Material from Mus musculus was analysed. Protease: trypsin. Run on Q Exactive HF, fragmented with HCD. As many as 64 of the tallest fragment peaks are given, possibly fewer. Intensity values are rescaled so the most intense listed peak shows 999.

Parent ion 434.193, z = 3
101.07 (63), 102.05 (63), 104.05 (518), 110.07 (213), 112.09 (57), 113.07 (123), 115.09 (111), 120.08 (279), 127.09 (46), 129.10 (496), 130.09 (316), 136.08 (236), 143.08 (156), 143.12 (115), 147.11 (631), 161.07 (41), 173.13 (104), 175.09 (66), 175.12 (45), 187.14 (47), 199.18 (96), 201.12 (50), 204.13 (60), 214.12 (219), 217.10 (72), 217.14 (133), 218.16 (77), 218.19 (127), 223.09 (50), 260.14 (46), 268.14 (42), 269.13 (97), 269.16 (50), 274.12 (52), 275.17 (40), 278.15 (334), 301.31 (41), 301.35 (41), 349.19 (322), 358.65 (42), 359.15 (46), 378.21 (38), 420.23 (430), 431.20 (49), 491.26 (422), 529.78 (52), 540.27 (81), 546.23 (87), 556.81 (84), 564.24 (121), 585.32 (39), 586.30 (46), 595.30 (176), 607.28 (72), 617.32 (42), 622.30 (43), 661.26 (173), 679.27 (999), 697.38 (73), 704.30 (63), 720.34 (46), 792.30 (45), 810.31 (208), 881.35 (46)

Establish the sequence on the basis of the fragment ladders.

Precursor at m/z 434.193 and 3+, hence neutral mass 1299.557 Da.

Take water plus a proton (19.018) as the start and read the y series from the C-terminus:
y1 147.11: +128.09 = K
y2 278.15: +131.04 = M
y3 349.19: +71.04 = A
y4 420.23: +71.04 = A
y5 491.26: +71.03 = A
Taking the last y ion from MH+ leaves 809.30 = a gap, not read here

The b series is read from the N-terminus and starts from a proton (1.007):
b? 564.24: +563.23 = a gap, not read here
b? 679.27: +115.03 = D
b? 810.31: +131.04 = M
b? 881.35: +71.04 = A

What the steps support is [563.23]DMAAAMK; they leave the rest open.

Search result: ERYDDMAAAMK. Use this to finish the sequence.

563.23 = ERYD (calculated 563.234)
Calculated mass 1299.559 Da; observed 1299.557 Da.

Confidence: very high
Labelled peaks: 102.05: a(1), 104.05: immonium M, 112.09: immonium R-NH3, 115.09: int(AA-CO), 129.10: y(1)-H2O, 130.09: y(1)-NH3, 136.08: immonium Y, 143.08: int(AA), 147.11: y(1), 214.12: int(AAA), 260.14: y(2)-H2O, 268.14: b(2)-H2O, 269.13: b(2)-NH3, 274.12: int(MAA), 278.15: y(2), 349.19: y(3), 420.23: y(4), 431.20: b(3)-H2O, 491.26: y(5), 546.23: b(4)-H2O, 564.24: b(4), 661.26: b(5)-H2O, 679.27: b(5), 792.30: b(6)-H2O, 810.31: b(6), 881.35: b(7)